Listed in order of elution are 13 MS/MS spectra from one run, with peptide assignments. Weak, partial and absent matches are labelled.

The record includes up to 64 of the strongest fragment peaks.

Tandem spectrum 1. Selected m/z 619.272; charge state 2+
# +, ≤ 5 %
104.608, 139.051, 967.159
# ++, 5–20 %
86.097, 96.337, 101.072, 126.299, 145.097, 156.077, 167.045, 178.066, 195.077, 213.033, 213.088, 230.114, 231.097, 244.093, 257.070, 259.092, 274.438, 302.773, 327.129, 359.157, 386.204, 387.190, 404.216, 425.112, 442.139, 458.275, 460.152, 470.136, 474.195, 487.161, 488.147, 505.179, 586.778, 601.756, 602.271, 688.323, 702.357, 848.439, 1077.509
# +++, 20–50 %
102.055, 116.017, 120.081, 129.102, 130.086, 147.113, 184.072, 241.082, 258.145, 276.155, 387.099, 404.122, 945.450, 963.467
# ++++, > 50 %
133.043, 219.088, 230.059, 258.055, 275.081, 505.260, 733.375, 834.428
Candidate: C(+57.02)NETLDTQQ(+0.98)K (98%)
Chemical formula: C48H80N14O22S | Cleavages seen: 8 of 9 | Precursor neutral mass: 1236.529 Da
Assignments: y1 = 147.113, y2 = 276.155, y3 = 404.216, y4 = 505.260, y6 = 733.375, y7 = 834.428, y8 = 963.467, y9 = 1077.509, b2 = 275.081, b3 = 404.122, b4 = 505.179, y1-18 = 129.102, y1-17 = 130.086, y2-18 = 258.145, y3-18 = 386.204, y3-17 = 387.190, y5-18 = 602.271, y8-18 = 945.450, b2-18 = 257.070, b2-17 = 258.055, b3-17 = 387.099, b4-18 = 487.161, b4-17 = 488.147, a1 = 133.043, internal ET-18 = 213.088, internal TQ = 230.114, internal ET = 231.097, internal NE = 244.093, internal TQQ(+0.98) = 359.157, imm(L/I) = 86.097, imm(Q) = 101.072, imm(E) = 102.055

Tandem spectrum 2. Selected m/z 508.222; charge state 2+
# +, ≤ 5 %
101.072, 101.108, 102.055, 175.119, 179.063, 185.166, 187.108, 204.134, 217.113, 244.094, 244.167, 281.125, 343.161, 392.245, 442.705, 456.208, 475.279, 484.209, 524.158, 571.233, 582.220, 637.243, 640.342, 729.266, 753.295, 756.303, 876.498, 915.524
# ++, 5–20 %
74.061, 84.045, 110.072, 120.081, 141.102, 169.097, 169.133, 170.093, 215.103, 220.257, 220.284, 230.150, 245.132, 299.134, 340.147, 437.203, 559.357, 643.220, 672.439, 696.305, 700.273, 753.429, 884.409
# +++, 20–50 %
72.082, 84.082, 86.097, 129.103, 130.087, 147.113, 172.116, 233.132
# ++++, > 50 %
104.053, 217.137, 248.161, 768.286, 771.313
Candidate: MLAEDADTK and a sodium ion in place of a proton (+21.982 Da), position not fixed by the fragments (90%)
Precursor neutral mass: 1014.429 Da
Assignments: y1 = 147.113, y2 = 248.161, y4 = 456.208, y5 = 571.233, y6 = 700.273, y7 = 771.313, y8^2+ = 442.705, b2 = 245.132, b7 = 768.286, y1-18 = 129.103, y1-17 = 130.087, y2-18 = 230.150, a2 = 217.137, imm(T) = 74.061, imm(E-18) = 84.045, imm(K-17) = 84.082, imm(L/I) = 86.097, imm(K) = 101.108, imm(E) = 102.055, imm(M) = 104.053

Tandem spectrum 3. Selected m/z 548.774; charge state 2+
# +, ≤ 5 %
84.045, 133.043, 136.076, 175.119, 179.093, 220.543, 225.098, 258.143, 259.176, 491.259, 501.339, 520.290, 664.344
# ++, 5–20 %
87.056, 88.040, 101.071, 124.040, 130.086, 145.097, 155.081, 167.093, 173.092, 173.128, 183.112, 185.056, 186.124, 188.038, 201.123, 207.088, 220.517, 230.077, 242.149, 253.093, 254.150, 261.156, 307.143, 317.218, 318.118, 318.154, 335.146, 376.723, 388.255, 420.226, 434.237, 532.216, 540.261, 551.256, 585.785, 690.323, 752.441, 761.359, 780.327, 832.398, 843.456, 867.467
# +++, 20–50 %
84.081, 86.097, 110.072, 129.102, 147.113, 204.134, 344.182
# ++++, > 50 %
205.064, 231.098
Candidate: DNDGH(+57.02)LALGK (75%)
Precursor neutral mass: 1095.533 Da
Assignments: y1 = 147.113, y2 = 204.134, y3 = 317.218, y4 = 388.255, y5 = 501.339, y7 = 752.441, y7^2+ = 376.723, y8 = 867.467, y8^2+ = 434.237, y9^2+ = 491.259, b2 = 230.077, b7 = 780.327, y1-18 = 129.102, y1-17 = 130.086, y2-18 = 186.124, a1 = 88.040, precursor-17^2+ = 540.261, internal ALG = 242.149, imm(K-17) = 84.081, imm(L/I) = 86.097, imm(N) = 87.056, imm(H) = 110.072

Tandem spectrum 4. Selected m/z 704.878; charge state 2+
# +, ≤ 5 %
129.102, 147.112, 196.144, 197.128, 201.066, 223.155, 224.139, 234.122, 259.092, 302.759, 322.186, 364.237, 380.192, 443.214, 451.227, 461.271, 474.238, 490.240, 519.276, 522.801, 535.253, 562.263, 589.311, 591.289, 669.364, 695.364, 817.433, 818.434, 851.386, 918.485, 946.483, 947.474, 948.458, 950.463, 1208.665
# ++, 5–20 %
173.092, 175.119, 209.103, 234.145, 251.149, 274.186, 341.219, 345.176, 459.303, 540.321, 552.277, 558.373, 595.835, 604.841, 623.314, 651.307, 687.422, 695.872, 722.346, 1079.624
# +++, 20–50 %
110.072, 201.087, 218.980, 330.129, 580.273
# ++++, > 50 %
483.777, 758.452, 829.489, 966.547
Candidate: AEELHAAEVK(+57.02)VR (90%)
Chemical formula: C60H101N19O20 | Cleavages seen: 11 of 11 | Precursor neutral mass: 1407.741 Da
Assignments: y1 = 175.119, y2 = 274.186, y3 = 459.303, y4 = 558.373, y5 = 687.422, y6 = 758.452, y7 = 829.489, y8 = 966.547, y8^2+ = 483.777, y9 = 1079.624, y9^2+ = 540.321, y10 = 1208.665, y10^2+ = 604.841, y11^2+ = 669.364, b2 = 201.087, b3 = 330.129, b4 = 443.214, b5 = 580.273, b6 = 651.307, b7 = 722.346, b8 = 851.386, b9 = 950.463, y10-18^2+ = 595.835, b5-18 = 562.263, a2 = 173.092, a5 = 552.277, a6 = 623.314, precursor-18^2+ = 695.872, internal HA = 209.103, internal LH-28 = 223.155, internal LH = 251.149, internal EE = 259.092, internal LHA = 322.186, internal ELH = 380.192, internal ELHA = 451.227, imm(H) = 110.072

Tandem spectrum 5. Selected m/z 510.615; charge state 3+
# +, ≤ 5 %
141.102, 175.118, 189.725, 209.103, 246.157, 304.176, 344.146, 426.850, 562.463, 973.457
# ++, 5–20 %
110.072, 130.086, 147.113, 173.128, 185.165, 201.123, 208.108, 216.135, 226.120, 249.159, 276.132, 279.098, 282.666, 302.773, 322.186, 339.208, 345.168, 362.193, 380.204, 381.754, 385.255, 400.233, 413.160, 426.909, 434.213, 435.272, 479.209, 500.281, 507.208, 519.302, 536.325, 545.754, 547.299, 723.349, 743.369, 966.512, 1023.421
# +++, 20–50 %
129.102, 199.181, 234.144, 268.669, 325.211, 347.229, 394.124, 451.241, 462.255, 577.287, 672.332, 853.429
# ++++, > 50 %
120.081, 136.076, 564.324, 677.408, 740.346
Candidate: GK(+57.02)HALIIYDDLSK (45%) / GKH(+57.02)ALIIYDDLSK (20%) / (+57.02)-GKHALIIYDDLSK (10%)
Precursor neutral mass: 1528.823 Da
Assignments for the leading candidate: y1 = 147.113, y2 = 234.144, y3 = 347.229, y4 = 462.255, y5 = 577.287, y6 = 740.346, y7 = 853.429, y8 = 966.512, b3 = 380.204, b4 = 451.241, b5 = 564.324, b5^2+ = 282.666, b6 = 677.408, b6^2+ = 339.208, y1-18 = 129.102, y1-17 = 130.086, y2-18 = 216.135, b2-17 = 226.120, b3-18 = 362.193, b4-17 = 434.213, b5-17 = 547.299, internal LS-28 = 173.128, internal LS = 201.123, internal HA = 209.103, internal YD = 279.098, internal HAL = 322.186, internal DDL = 344.146, internal YDD = 394.124, internal HALI = 435.272, internal IYDD = 507.208, imm(H) = 110.072, imm(Y) = 136.076

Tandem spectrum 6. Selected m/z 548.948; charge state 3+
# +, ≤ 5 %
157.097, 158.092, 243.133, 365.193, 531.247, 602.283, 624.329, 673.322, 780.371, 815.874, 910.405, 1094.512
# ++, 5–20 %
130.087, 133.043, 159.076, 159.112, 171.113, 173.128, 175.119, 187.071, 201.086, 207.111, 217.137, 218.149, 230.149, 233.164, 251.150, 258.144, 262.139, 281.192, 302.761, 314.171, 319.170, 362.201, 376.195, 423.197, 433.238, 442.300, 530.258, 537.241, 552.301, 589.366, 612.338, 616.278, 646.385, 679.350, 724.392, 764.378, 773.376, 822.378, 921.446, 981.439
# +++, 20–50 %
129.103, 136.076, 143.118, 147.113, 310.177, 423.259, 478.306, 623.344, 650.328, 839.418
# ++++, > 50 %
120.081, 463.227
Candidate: VSK(+14.02)LFGC(+57.02)DTAELYK (85%)
Chemical formula: C74H117N17O23S | Cleavages seen: 11 of 13 | Precursor neutral mass: 1643.822 Da
Assignments: y1 = 147.113, y2 = 310.177, y3 = 423.259, y4 = 552.301, y5 = 623.344, y6 = 724.392, y7 = 839.418, y10^2+ = 602.283, y13^2+ = 773.376, b4 = 442.300, b5 = 589.366, b6 = 646.385, b8 = 921.446, y1-18 = 129.103, y1-17 = 130.087, y7-17 = 822.378, y8-18 = 981.439, y13-18^2+ = 764.378, a2 = 159.112, internal AE = 201.086, internal SK(+14.02) = 230.149, internal EL = 243.133, internal AEL = 314.171, imm(F) = 120.081, imm(C(cam)) = 133.043, imm(Y) = 136.076

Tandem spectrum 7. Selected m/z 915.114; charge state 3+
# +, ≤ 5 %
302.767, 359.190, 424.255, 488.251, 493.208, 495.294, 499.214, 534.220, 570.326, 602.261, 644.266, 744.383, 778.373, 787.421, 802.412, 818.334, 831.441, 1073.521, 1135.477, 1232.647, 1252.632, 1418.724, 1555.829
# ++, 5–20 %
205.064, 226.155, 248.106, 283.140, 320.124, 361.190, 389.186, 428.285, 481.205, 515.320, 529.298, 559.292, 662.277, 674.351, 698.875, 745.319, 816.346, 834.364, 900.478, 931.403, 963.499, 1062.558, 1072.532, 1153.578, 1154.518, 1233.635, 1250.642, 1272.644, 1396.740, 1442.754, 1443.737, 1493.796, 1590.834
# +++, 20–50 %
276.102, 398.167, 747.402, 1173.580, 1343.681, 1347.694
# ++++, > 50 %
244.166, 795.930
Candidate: GFDPGQDTYTAPPPSGENVK(+57.02)VAVDPK (30%)
Precursor neutral mass: 2742.320 Da
Assignments: y2 = 244.166, y3 = 359.190, y5 = 529.298, y13 = 1396.740, y13^2+ = 698.875, y14 = 1493.796, y14^2+ = 747.402, y15 = 1590.834, y15^2+ = 795.930, y16^2+ = 831.441, y18^2+ = 963.499, b3 = 320.124, b6 = 602.261, b8 = 818.334, y2-18 = 226.155, y15-17^2+ = 787.421, b11-18 = 1135.477, internal PGQ = 283.140, internal DPGQ = 398.167, internal PGQDT = 499.214, internal PGQDTY = 662.277

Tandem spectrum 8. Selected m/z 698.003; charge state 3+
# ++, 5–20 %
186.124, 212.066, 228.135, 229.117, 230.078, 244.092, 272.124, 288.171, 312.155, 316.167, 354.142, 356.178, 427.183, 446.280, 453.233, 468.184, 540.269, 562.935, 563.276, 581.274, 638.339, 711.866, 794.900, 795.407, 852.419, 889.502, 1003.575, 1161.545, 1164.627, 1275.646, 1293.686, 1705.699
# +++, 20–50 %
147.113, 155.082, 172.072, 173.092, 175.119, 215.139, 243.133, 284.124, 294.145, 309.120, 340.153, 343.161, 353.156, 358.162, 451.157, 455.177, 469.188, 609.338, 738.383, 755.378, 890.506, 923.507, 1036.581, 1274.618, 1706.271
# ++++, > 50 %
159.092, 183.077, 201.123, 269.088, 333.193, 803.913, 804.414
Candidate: EAGNNPSEEQLK(+57.02)EYIWK (70%) / EAGNNPSEEQLKE(+57.02)YIWK (5%)
Precursor neutral mass: 2090.987 Da
Assignments for the leading candidate: y1 = 147.113, y2 = 333.193, y3 = 446.280, y4 = 609.338, y5 = 738.383, y6 = 923.507, y7 = 1036.581, y8 = 1164.627, y9 = 1293.686, y10^2+ = 711.866, y11^2+ = 755.378, y12^2+ = 803.913, y2-17 = 316.167, y9-18^2+ = 638.339, y12-18^2+ = 794.900, y12-17^2+ = 795.407, y13-17^2+ = 852.419, b2-18 = 183.077, b4-18 = 354.142, b5-18 = 468.184, a2 = 173.092, imm(W) = 159.092, y12^2+ isotope = 804.414

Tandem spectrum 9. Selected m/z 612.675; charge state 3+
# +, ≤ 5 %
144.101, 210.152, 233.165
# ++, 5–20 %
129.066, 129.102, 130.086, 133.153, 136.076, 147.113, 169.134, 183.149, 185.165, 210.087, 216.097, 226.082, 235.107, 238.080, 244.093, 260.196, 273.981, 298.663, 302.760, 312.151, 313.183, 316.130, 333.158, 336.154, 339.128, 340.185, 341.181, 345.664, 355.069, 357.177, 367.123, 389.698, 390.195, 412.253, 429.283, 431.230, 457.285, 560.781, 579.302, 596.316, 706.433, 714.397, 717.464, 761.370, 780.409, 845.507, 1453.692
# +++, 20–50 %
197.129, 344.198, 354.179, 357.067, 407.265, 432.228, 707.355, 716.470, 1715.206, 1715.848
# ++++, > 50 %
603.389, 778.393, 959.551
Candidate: M(+15.99)K(+57.02)VFQAVNELPVFLK (40%) / (+57.02)-M(+15.99)KVFQAVNELPVFLK (35%)
Precursor neutral mass: 1835.003 Da
Assignments for the leading candidate: y1 = 147.113, y2 = 260.196, y3 = 407.265, y5 = 603.389, y6 = 716.470, y7 = 845.507, y8 = 959.551, b2 = 333.158, b3 = 432.228, b4 = 579.302, b5 = 707.355, b5^2+ = 354.179, b6 = 778.393, b6^2+ = 389.698, b9^2+ = 560.781, y1-18 = 129.102, y1-17 = 130.086, b2-17 = 316.130, b5-17^2+ = 345.664, b6-64 = 714.397, b6-17 = 761.370, b13-17^2+ = 780.409, internal PV-28 = 169.134, internal PV = 197.129, internal NE-28 = 216.097, internal NE-18 = 226.082, internal NE = 244.093, internal ELP = 340.185, internal PVF = 344.198, internal NEL = 357.177

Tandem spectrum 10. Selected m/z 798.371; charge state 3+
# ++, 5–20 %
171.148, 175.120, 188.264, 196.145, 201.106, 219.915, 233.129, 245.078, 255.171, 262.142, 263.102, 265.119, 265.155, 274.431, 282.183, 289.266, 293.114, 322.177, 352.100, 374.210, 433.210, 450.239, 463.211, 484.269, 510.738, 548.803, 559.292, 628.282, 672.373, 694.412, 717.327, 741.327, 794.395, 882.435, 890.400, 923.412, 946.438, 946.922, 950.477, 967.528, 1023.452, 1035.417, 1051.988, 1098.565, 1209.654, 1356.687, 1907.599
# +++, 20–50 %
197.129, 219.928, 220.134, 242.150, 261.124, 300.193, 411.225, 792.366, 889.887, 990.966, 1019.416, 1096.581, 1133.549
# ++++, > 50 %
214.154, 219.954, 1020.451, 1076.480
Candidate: QIPYIVMDYDIPMTVEQC(+57.02)R plus a sodium ion in place of a proton (+21.982 Da), site not determined (90%)
Precursor neutral mass: 2392.091 Da
Assignments: y1 = 175.120, y3 = 463.211, y6 = 792.366, y7 = 923.412, y8 = 1020.451, y8^2+ = 510.738, y9 = 1133.549, y14^2+ = 889.887, y15^2+ = 946.438, y17^2+ = 1076.480, b2 = 242.150, b3-17 = 322.177, a2 = 214.154, internal IPY = 374.210, internal PYIVMD(+21.98) = 741.327

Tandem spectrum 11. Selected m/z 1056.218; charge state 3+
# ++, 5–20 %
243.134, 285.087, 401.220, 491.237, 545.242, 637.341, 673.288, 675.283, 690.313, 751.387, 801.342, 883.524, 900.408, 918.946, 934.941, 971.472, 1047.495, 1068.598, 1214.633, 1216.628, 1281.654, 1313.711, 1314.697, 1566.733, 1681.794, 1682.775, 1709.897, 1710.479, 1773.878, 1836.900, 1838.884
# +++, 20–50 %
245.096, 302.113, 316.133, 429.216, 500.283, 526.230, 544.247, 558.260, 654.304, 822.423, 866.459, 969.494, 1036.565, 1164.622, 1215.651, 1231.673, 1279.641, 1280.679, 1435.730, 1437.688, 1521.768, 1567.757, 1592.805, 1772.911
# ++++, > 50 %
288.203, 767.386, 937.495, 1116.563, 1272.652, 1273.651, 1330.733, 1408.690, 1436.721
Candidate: LTELLK(+57.02)QGQYVPM(+15.99)AIEDQVAVIYC(+57.02)GVR (60%) / LTE(+57.02)LLKQGQYVPM(+15.99)AIEDQVAVIYC(+57.02)GVR (10%)
Precursor neutral mass: 3165.632 Da
Assignments for the leading candidate: y4 = 491.237, y5 = 654.304, y6 = 767.386, y7 = 866.459, y8 = 937.495, y9 = 1036.565, y10 = 1164.622, y11 = 1279.641, y12 = 1408.690, y13 = 1521.768, y14 = 1592.805, y16 = 1836.900, y16^2+ = 918.946, b7 = 883.524, b9 = 1068.598, b10 = 1231.673, b11 = 1330.733, y16-64 = 1772.911, b10-17 = 1214.633, b11-17 = 1313.711, internal PM(+15.99)A = 316.133, internal PM(+15.99)AI = 429.216, internal PM(+15.99)AIE = 558.260, internal PM(+15.99)AIED = 673.288

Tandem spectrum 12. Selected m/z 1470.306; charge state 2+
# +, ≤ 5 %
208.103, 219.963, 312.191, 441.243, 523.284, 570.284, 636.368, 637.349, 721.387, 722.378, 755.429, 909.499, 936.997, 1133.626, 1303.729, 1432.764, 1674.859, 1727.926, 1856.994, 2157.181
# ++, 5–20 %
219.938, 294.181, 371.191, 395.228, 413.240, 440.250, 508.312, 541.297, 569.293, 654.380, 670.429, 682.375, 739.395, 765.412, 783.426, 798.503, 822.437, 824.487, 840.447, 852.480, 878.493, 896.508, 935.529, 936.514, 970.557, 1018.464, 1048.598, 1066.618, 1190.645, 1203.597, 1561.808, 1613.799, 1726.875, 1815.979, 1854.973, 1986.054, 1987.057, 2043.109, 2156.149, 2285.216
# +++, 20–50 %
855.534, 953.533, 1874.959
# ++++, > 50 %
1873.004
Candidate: unassigned
Precursor neutral mass: 2938.597 Da

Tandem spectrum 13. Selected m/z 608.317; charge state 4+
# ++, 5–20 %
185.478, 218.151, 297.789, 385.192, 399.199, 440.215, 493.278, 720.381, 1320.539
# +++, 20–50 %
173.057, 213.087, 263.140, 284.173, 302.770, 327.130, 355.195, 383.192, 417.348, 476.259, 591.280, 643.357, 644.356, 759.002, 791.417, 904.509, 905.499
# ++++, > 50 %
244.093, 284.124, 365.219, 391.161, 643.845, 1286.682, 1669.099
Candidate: DGATLQMGIGSIPDAVLAALHN(+0.98)HK (90%)
Chemical formula: C105H172N30O34S | Cleavages seen: 8 of 23 | Precursor neutral mass: 2429.239 Da
Assignments: y2 = 284.173, y3 = 399.199, y6 = 720.381, y7 = 791.417, y8 = 904.509, y12 = 1286.682, y12^2+ = 643.845, b2 = 173.057, b3 = 244.093, b4-18 = 327.130, b5-18 = 440.215, internal PDA = 284.124, internal GSIP = 355.195, internal PDAV = 383.192

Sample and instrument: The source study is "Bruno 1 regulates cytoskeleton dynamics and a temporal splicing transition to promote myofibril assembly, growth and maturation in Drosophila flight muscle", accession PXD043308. Sample: Drosophila melanogaster. Conditions of this sample: material: flight muscle. The digestion used trypsin. Instrument used: Q Exactive HF. Fragmentation used: HCD.